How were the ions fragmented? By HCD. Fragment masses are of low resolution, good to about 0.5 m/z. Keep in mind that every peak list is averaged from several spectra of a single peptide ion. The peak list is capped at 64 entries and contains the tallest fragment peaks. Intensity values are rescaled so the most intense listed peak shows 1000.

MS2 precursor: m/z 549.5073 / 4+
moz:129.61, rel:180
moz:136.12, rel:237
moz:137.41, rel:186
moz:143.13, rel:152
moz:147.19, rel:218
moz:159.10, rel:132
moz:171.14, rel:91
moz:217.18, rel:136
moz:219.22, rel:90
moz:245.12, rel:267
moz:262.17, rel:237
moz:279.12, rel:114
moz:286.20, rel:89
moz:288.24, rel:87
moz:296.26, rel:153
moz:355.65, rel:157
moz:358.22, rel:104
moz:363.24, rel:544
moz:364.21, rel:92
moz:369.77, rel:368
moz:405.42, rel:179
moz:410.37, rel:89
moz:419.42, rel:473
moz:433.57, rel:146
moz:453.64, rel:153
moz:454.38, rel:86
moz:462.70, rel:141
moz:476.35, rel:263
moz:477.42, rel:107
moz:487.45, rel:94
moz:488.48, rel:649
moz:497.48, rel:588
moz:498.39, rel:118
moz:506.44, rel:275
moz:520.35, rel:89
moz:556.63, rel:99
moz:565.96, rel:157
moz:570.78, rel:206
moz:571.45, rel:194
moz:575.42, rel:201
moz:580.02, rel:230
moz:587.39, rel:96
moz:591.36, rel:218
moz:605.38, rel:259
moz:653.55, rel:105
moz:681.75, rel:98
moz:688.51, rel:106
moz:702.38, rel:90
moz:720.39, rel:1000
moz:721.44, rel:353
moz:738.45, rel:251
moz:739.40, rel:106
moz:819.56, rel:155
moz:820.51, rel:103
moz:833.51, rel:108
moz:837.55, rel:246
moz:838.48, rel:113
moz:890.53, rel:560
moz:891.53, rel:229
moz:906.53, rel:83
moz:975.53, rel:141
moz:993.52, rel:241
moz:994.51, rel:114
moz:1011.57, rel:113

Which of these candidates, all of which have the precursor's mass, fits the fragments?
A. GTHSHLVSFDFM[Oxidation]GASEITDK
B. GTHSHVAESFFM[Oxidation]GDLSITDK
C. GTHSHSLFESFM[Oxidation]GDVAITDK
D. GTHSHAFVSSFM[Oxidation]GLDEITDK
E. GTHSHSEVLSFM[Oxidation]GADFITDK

Selected: D, GTHSHAFVSSFM[Oxidation]GLDEITDK.

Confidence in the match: 99%
Fragment annotation: 147.19 is y1, 159.10 is b2, 262.17 is y2, 296.26 is b3 or b6^2, 363.24 is y3, 364.21 is y3+i, 369.77 is b7^2, 419.42 is b8^2, 476.35 is y4, 477.42 is y4+i, 497.48 is b10-H2O^2, 506.44 is b10^2, 520.35 is b5, 580.02 is b11^2, 587.39 is y5-H2O, 591.36 is b6, 605.38 is y5, 653.55 is b12^2, 702.38 is y6-H2O, 720.39 is y6, 721.44 is y6+i, 738.45 is b7 or b14^2, 833.51 is y7, 837.55 is b8, 890.53 is y8, 891.53 is y8+i, 906.53 is b9-H2O, 993.52 is b10-H2O, 994.51 is b10-H2O+i, 1011.57 is b10